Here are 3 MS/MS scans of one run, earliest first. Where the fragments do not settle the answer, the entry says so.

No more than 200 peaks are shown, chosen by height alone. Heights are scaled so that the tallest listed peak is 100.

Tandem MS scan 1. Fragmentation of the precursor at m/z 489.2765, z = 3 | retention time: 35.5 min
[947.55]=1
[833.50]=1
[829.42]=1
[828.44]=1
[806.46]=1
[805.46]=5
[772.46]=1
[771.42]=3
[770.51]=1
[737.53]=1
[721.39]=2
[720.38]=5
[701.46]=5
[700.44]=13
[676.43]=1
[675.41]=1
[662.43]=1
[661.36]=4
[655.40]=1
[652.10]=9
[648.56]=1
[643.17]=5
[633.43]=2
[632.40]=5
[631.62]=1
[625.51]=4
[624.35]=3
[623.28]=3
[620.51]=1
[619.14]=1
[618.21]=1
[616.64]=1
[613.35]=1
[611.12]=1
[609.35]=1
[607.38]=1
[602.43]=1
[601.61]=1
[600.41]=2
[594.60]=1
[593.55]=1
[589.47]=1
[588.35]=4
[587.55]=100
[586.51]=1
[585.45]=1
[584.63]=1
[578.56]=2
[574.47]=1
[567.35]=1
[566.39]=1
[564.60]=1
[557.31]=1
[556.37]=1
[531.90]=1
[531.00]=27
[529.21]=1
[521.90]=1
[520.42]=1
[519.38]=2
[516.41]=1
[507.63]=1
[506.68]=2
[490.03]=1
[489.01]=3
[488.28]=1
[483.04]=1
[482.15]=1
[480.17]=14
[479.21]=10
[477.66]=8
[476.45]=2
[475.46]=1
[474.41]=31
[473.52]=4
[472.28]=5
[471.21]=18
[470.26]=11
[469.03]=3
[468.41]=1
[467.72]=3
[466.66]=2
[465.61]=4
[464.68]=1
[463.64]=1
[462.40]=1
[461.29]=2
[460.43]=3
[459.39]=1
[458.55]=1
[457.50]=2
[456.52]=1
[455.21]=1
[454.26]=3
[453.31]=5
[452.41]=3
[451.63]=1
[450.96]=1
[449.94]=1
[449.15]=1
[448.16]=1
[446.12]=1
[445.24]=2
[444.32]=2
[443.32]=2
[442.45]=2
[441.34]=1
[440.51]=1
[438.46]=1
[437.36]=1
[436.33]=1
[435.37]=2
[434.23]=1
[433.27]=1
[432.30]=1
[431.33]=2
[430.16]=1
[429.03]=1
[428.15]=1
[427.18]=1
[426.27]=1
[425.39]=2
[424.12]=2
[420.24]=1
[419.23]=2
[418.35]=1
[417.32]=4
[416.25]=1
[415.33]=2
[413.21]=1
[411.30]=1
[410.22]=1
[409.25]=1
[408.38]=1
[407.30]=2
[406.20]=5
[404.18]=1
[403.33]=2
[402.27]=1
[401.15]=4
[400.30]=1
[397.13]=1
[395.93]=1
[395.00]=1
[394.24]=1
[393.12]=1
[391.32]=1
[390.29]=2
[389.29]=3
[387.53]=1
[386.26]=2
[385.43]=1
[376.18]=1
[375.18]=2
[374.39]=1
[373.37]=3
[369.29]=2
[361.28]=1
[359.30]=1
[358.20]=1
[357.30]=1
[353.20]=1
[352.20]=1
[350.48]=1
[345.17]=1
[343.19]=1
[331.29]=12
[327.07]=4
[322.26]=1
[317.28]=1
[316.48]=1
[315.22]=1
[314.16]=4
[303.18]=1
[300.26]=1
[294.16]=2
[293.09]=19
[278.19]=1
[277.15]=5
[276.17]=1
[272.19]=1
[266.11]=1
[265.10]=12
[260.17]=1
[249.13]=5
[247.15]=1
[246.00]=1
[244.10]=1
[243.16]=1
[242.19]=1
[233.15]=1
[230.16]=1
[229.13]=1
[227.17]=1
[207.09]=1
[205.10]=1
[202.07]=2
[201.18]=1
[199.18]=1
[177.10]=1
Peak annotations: 474.41: y8++; 531.00: y9++ +L; 587.55: y10++ +I; 652.10: y11++ +Q(deam); 293.09: b2+ +YQ(deam); 406.20: b3+ +I; 519.38: b4+ +L; 265.10: a2+; 407.30: b3+ iso1; 520.42: b4+ iso1
Call: YQ(deam)ILPLHSQIPR, probability 98%
Backbone bonds with an ion: 4 of 11 | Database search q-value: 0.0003

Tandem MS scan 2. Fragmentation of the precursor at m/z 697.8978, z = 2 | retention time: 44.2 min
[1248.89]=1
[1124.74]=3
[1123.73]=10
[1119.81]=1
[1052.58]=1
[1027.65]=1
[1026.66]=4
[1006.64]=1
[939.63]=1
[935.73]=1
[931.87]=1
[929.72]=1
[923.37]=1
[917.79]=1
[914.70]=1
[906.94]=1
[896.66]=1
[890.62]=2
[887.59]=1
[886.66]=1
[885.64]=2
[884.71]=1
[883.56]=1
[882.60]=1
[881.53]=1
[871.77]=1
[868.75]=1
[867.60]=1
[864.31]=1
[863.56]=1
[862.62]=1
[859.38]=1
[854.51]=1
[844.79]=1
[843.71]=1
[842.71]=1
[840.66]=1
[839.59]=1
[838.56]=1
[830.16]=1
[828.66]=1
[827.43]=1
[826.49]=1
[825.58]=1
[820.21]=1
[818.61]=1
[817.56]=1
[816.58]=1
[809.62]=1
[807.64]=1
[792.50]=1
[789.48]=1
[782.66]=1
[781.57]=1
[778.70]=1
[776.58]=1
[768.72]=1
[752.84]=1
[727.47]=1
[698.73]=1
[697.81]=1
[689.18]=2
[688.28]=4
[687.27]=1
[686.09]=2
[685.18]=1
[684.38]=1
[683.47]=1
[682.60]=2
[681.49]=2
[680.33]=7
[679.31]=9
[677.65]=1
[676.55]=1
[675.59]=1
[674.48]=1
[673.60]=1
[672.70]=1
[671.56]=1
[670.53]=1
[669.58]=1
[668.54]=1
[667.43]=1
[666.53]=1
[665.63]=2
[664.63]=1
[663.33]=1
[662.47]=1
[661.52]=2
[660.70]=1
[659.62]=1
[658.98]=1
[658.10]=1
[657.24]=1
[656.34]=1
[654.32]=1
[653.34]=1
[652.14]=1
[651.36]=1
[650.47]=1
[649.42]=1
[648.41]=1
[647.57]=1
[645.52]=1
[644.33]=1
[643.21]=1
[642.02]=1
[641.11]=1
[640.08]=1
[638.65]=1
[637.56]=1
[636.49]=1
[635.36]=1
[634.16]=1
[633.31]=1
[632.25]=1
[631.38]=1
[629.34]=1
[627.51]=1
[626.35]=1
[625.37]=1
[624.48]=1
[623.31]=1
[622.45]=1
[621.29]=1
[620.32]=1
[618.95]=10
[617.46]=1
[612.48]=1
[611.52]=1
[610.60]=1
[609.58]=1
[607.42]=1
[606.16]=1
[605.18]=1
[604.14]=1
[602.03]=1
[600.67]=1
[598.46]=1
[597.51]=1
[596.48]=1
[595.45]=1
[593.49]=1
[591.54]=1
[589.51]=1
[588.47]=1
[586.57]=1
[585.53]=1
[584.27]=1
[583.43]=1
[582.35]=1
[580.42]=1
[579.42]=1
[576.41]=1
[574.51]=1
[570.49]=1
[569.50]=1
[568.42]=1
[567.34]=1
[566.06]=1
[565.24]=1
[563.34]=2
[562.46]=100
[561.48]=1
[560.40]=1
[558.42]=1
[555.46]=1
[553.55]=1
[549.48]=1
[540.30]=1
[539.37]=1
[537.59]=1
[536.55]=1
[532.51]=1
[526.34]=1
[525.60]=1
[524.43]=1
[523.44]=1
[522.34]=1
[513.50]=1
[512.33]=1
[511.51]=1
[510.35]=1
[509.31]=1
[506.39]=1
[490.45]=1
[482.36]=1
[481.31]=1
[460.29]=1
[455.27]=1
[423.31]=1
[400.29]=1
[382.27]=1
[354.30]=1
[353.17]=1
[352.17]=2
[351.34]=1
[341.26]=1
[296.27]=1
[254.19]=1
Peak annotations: 1026.66: y9+; 1123.73: y10+ +P; 562.46: y10++; 618.95: y11++ +L; 1027.65: y9+ iso1; 1124.74: y10+ iso1
Call: ASLPPLDLQALEK, probability 90%
Backbone bonds with an ion: 3 of 12 | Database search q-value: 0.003

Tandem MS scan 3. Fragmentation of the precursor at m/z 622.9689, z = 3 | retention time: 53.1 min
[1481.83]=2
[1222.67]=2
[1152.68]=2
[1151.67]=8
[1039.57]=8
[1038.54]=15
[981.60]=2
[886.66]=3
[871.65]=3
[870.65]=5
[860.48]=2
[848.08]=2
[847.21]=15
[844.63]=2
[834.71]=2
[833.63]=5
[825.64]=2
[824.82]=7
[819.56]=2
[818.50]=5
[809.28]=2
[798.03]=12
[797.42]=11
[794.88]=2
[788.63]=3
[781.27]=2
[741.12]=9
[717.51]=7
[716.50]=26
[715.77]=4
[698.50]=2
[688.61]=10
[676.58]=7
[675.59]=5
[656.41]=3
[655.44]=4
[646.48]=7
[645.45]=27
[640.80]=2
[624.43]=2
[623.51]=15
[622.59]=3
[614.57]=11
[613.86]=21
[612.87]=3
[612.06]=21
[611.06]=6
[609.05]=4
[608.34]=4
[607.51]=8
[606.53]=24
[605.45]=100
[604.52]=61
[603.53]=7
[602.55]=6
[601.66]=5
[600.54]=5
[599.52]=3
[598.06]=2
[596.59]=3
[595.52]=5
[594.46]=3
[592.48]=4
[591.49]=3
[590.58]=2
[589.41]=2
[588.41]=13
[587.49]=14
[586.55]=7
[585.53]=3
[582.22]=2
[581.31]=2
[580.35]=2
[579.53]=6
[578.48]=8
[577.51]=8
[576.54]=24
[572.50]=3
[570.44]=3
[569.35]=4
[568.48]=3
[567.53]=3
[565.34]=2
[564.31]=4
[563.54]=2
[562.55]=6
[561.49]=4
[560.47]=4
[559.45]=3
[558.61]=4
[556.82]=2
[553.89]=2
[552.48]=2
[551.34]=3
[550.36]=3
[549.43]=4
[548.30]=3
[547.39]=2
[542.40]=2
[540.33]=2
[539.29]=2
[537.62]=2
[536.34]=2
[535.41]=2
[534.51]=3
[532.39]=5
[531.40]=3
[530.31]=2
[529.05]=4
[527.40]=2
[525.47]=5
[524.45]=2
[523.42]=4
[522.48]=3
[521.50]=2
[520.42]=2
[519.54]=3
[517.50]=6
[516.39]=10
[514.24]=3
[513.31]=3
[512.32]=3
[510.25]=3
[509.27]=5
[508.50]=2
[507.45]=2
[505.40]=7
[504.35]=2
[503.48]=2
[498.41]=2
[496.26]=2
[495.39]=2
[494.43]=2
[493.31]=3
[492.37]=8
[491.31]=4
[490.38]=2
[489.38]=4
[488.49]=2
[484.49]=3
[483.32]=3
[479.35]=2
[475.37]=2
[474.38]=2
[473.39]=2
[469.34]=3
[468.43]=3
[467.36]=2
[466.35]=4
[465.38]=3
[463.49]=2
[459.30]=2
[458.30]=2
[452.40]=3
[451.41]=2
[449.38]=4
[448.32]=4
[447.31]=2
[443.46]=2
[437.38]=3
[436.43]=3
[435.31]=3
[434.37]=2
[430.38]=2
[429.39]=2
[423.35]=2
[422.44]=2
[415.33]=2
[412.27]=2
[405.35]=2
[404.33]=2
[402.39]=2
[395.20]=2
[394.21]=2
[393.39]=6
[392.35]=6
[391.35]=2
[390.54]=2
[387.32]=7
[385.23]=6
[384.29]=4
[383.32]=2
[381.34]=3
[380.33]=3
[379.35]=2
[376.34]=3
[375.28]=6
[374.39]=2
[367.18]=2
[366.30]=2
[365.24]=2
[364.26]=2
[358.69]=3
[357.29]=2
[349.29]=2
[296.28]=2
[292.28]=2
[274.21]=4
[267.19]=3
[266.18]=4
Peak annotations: 274.21: y2+ +VR; 387.32: y3+ +L; 516.39: y4+ +E; 645.45: y5+ +E; 716.50: y6+ +A; 886.66: y8+ +GL; 688.61: y11++ +YYM(diox); 492.37: b4+; 655.44: b5+ +Y; 818.50: b6+ +Y; 981.60: b7+ +M(diox); 1038.54: b8+ +G; 1151.67: b9+ +L; 576.54: b9++; 612.06: b10++ +A; 741.12: b12++ +EE; 797.42: b13++ +L; 847.21: b14++ +V; 498.41: y4-H2O+; 698.50: y6-H2O+; 493.31: b4+ iso1; 646.48: y5+ iso1; 717.51: y6+ iso1; 819.56: b6+ iso1; 1039.57: b8+ iso1; 1152.68: b9+ iso1
Call: YSLQYYM(diox)GLAEELVR, probability 40% / something unlisted, probability 60%

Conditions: Source species: Homo sapiens. The study maps proteins bound to the long non-coding RNA TUG1 in HEK293T cells by CRISPR-guided proximity biotinylation (CARPID) followed by quantitative mass spectrometry, under normal conditions and after camptothecin treatment. MALAT1-targeted CARPID serves as a specificity comparison. The sample: strain: HEK293T; material: cells; treatment: bait: MALAT1-targeting guide RNA; method: CARPID proximity labelling, LC-MS/MS. Proteolysis: trypsin. Fragment tolerance: 0.5 m/z.